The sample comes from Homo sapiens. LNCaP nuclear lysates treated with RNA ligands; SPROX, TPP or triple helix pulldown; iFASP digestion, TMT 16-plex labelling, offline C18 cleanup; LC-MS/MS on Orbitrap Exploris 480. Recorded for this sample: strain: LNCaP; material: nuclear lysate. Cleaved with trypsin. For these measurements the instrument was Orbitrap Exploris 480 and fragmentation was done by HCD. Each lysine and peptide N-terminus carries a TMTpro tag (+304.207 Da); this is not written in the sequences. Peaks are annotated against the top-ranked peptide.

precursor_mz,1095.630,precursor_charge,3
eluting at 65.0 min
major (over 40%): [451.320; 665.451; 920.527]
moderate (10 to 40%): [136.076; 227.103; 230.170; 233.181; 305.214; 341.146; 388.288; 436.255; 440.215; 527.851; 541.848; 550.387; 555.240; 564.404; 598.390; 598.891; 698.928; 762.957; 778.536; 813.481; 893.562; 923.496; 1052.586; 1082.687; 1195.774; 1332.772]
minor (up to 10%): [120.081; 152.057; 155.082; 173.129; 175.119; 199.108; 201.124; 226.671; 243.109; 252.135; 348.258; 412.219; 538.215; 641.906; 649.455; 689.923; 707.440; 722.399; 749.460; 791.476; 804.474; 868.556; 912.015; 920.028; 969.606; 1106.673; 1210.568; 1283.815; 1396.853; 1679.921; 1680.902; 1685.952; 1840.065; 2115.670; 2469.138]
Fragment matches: 173.129 internal-LS-28, 199.108 internal-PE-28, 201.124 internal-LS, 227.103 internal-PE, 243.109 internal-NQ, 305.214 tag ion, 341.146 internal-PEN, 436.255 b1, 440.215 internal-PENV, 451.320 y1, 541.848 b4^2, 555.240 internal-PENVD, 564.404 y2, 598.390 b5^2, 598.891 b5^2+i, 641.906 b6^2, 665.451 y3, 689.923 b7-18^2, 698.928 b7^2, 762.957 b8^2, 778.536 y4, 804.474 b9-18^2, 813.481 b9^2, 868.556 b2, 893.562 y5, 912.015 b11-17^2, 920.527 b11^2, 969.606 b3, 1082.687 b4, 1106.673 y7, 1195.774 b5, 1332.772 y9, 1396.853 b7, 1840.065 b11
Proposed sequence: MKTILSNQTVDIPENVDITLK
Conf.: very strong, 99%
Other contenders: nothing close
PTMs: only the fixed ones | Calculated mass: 3283.8883 Da | Share of listed intensity explained: 68% | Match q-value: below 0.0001 | Protein: Large ribosomal subunit protein uL6 (RPL9, P32969) | Protein positions: 1-21 | Taxon: Homo sapiens | Precursor neutral mass: 3283.868 Da | Order taken from the database: V10-D11, P13-E14, N15-V16